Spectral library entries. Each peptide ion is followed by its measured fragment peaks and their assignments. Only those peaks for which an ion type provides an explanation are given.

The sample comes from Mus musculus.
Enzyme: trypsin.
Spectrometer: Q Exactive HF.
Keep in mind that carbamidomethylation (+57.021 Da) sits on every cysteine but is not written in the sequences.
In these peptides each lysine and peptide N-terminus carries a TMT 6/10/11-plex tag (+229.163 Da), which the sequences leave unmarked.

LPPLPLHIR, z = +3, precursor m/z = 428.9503
158.093 1 y1-17
175.119 10 y1
223.156 6 internal LH-28
230.170 16 tag ion
251.150 9 internal LH
271.176 1 y2-17
288.203 4 y2
315.260 10 a1
343.254 100 b1
348.203 6 internal PLH
408.236 5 y3-17
425.262 8 y3
440.307 6 b2
461.287 1 internal LPLH
538.346 8 y4
618.372 2 y5-17
622.449 1 a4
635.399 22 y5
650.442 2 b4
Confidence: very high

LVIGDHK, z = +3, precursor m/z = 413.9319
225.098 3 internal DH-28
230.170 100 tag ion
253.093 3 internal DH
257.171 26 y2(2+)
305.679 3 y3-18(2+)
314.684 3 y3(2+)
315.259 30 a1
334.190 3 y4-18(2+)
343.195 5 y4(2+)
343.254 86 b1
358.265 4 y1-18
359.249 3 y1-17
376.276 79 y1
399.737 2 y5(2+)
442.323 62 b2
495.324 3 y2-18
513.335 19 y2
555.407 8 b3
612.428 8 b4
685.383 7 y4
727.455 18 b5
Confidence: very high

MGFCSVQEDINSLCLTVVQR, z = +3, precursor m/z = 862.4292
120.081 44 Imm-F
133.043 21 Imm-C(cam)
173.129 16 internal SL-28
175.119 71 y1
183.113 13 internal SL-18
201.123 36 internal SL
202.082 15 internal NS
228.134 25 internal VQ
230.170 96 tag ion
246.127 15 internal LC-28
258.108 17 internal QE
274.122 20 internal LC
286.151 16 y2-17
297.156 16 internal SVQ-18
303.178 30 y2
315.166 20 internal SVQ
333.216 12 a1
355.125 32 internal QED-18
357.159 32 internal CLT-18
361.210 19 b1
373.136 21 internal QED
375.170 18 internal CLT
402.246 48 y3
418.232 49 b2
501.315 28 y4
537.305 29 a3
565.301 49 b3
602.362 43 y5
697.336 27 a4
715.446 30 y6
725.331 54 b4
784.368 39 a5
794.351 53 b5-18
812.363 100 b5
875.477 68 y7
883.436 49 a6
893.421 13 b6-18
911.431 68 b6
988.560 18 y8
1039.492 21 b7
1075.594 28 y9
1172.607 13 y10-17
1189.634 38 y10
1283.560 49 b9
Confidence: very high